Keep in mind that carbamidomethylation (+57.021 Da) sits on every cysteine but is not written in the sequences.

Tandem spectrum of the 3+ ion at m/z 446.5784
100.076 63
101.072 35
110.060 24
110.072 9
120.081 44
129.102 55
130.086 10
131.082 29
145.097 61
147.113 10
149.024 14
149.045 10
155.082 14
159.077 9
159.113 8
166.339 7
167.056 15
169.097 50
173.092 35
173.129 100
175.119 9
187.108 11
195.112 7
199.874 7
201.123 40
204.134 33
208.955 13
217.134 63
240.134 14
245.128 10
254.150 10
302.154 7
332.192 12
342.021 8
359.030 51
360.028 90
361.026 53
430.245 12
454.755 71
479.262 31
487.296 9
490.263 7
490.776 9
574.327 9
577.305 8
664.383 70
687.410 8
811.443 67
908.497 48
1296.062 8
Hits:
  ATVSAPFGKFQGK - 99%
Modified residues: none
Chemical formula: C62H96N16O17
Theoretical neutral mass: 1336.7139 Da
Share of listed intensity explained: 68%
Backbone bonds with an ion: 9 of 12
Taxon: Homo sapiens
Observed mass: 1336.713 Da
Ions assigned: 101.07 is Imm-Q; 120.08 is Imm-F; 129.10 is y(1)-18; 130.09 is y(1)-17; 131.08 is internal-SA-28; 145.10 is a(2); 147.11 is y(1); 155.08 is b(2)-18; 159.08 is internal-SA; 169.10 is internal-AP; 173.09 is b(2); 173.13 is internal-TV-28; 187.11 is y(2)-17; 201.12 is internal-TV; 204.13 is y(2); 217.13 is internal-PF-28; 240.13 is y(4)^2; 245.13 is internal-PF; 254.15 is b(3)-18; 332.19 is y(3); 430.25 is internal-PFGK; 454.76 is y(8)^2; 479.26 is y(4); 490.26 is y(9)^2; 664.38 is y(6); 811.44 is y(7); 908.50 is y(8)

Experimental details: The sample was prepared from Homo sapiens. The sample: material: peripheral blood mononuclear cells; treatment: untreated control; extract: nuclear proteins; method: Q Exactive LC-MS/MS. Digest: trypsin. For these spectra the fragmentation method was HCD.